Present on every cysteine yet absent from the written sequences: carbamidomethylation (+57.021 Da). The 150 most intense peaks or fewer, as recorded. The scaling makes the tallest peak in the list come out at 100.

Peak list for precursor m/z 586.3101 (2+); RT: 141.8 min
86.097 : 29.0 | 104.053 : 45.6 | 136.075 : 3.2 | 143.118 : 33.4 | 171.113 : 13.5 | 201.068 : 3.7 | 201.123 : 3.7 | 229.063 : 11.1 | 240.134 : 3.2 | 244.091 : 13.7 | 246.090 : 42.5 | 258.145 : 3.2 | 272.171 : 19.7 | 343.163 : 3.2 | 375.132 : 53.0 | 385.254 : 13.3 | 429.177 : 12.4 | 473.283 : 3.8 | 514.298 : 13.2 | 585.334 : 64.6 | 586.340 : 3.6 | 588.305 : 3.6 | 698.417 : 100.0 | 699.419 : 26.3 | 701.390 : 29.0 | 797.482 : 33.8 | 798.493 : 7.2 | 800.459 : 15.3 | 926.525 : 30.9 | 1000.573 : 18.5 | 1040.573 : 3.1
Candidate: MNEVLAEIPR (very high, 99%)
Mods: none | Chemical formula: C50H86N14O16S | Theoretical neutral mass: 1170.6067 Da | Explained intensity: 67% | Backbone bonds with an ion: 7 of 9 | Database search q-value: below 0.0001 | Precursor neutral mass: 1170.606 Da | Order not shown by the fragments: L5-A6, P9-R10
Explained peaks:
immonium L/I 86.097
immonium M 104.053
b2-NH3 229.063
internal-NE 244.091
b2 246.090
y2 272.171
internal-NEV 343.163
b3 375.132
y3 385.254
y4 514.298
y6 698.417
y6 isotope 699.419
y7 797.482
y7 isotope 798.493
y8 926.525
y9 1040.573
Looks chimeric with: AVSLVLDQGLR/2 at m/z 585.85, with b2 171.113, b3 258.145, y4 473.283, y5 588.305, y6 701.390, y7 800.459, y9 1000.573

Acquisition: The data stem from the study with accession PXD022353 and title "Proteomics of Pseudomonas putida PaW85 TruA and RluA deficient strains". Source species: Pseudomonas putida KT2440. Recorded for this sample: strain: PaW85 (KT2440 isogenic); material: whole cells; genotype: truA deletion; medium: M9 glucose + casamino acids; time: mid-log phase. Protease for the digest: trypsin. Recorded on LTQ Orbitrap XL.